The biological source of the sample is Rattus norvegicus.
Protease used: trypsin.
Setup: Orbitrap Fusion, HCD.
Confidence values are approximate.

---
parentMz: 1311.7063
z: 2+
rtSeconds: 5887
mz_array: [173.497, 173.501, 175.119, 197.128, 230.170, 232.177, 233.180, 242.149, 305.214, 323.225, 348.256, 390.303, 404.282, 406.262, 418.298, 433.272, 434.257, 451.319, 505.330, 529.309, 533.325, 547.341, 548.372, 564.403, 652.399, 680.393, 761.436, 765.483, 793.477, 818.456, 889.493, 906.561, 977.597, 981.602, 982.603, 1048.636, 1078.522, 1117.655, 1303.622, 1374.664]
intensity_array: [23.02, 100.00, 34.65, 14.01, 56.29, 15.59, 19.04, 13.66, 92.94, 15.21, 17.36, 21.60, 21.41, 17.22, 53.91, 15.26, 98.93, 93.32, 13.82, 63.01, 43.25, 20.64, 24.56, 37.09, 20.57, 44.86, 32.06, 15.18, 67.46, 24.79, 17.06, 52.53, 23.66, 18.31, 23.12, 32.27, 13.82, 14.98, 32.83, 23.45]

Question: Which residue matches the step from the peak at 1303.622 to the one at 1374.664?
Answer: The separation is 71.042, consistent with alanine (A) at residue mass 71.037.

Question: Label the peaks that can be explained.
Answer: 175.119 -> y1 +R | 529.309 -> y5 | 1078.522 -> y10 | 1303.622 -> y13 +PAG | 1374.664 -> y14 +A | 434.257 -> b1 +(+304.21)-E | 533.325 -> b2 +V | 680.393 -> b3 +F | 793.477 -> b4 +L | 906.561 -> b5 +L | 977.597 -> b6 +A | 1048.636 -> b7 +A | 1117.655 -> b8-H2O | 406.262 -> a1 | 505.330 -> a2 | 652.399 -> a3 | 765.483 -> a4 | 305.214 -> intact tag

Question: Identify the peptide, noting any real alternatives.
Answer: (+304.21)-EVFLLAASIAPAGSGFEEPGTVR (confidence 0.99)

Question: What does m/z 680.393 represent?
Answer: Peak m/z 680.393 -> b3: the first 3 residues (EVF), charge 1+.

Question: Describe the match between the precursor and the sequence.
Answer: Using the theoretical m/z of 1311.7086, one obtains an error of -1.7 ppm.

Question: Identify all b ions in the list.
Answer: b1, b2, b3, b4, b5, b6 and b7.

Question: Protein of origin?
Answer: ADP-ribosylation factor like GTPase 10 (Arl10, A0A8I6AS90), residues 244 to 266.